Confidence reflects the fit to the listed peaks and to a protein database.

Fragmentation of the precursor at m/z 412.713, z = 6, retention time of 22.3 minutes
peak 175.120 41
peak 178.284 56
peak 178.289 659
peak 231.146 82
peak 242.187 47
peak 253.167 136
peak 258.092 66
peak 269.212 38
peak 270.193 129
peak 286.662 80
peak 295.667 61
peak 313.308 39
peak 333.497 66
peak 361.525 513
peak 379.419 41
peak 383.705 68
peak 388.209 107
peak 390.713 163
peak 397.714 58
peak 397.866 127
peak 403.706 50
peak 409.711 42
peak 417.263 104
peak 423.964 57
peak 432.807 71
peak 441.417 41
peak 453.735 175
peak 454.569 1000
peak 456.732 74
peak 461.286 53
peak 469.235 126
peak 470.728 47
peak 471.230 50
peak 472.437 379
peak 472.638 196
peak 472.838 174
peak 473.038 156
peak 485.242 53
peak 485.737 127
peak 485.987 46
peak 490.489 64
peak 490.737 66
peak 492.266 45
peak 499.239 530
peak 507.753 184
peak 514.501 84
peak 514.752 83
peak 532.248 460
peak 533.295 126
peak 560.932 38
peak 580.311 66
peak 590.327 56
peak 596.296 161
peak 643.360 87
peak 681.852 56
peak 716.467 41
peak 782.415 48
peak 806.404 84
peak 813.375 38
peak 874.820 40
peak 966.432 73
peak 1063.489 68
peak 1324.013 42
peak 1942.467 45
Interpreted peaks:
- y1 +R, 175.120
- y4 +GTK, 461.286
- y4²⁺, 231.146
- y5 +E, 590.327
- y5²⁺, 295.667
- y7 +SE, 806.404
- y7²⁺, 403.706
- y8 +C(cam), 966.432
- y9 +P, 1063.489
- y9²⁺, 532.248
- y10²⁺ +K, 596.296
- y10³⁺, 397.866
- y12³⁺ +GI, 454.569
- y13³⁺ +I, 492.266
- b2 +IR, 270.193
- b3 +F, 417.263
- b5 +PE, 643.360
- b6²⁺ +H, 390.713
- b7²⁺ +C(cam), 470.728
- b8²⁺ +G, 499.239
- y5-H2O²⁺, 286.662
- b2-NH3, 253.167
- precursor-H2O⁶⁺, 409.711
- IK internal, 242.187
- PC(cam) internal, 258.092
- b7²⁺ 13C, 471.230
Sequence: IRFPEHC(cam)GIGIKPC(cam)SEEGTKR
Assignment confidence: near certain, 99%
Calculated monoisotopic mass: 2470.2209 Da | Explained intensity: 47% | Bond coverage: 14 of 20 | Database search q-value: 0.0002 | Precursor neutral mass: 2470.234 Da | Order not shown by the fragments: I1-R2, P4-E5, G10-I11, S15-E16, G18-K20

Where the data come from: Organism: Escherichia coli. Sample details: fraction: peptide SEC fraction 8. The digest was prepared with trypsin. Instrument: Orbitrap Fusion Lumos (fragmentation by HCD).